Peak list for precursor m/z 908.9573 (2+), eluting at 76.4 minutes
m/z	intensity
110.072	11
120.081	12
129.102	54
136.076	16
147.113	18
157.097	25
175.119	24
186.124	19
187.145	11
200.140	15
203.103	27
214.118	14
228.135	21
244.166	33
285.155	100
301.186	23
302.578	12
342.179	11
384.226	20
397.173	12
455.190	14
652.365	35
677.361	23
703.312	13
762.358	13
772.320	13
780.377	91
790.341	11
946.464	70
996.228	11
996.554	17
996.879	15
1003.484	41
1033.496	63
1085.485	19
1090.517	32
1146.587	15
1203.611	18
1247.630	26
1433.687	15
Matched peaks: no ion series assigned
Proposed sequence: no reliable match

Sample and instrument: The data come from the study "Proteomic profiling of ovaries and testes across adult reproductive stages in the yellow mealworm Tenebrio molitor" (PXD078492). Sample organism: Tenebrio molitor. Conditions of this sample: material: ovary; time: 1 days post-eclosion. For digestion, trypsin was used. The fragmentation method was HCD, and the measurements were made on Q Exactive HF.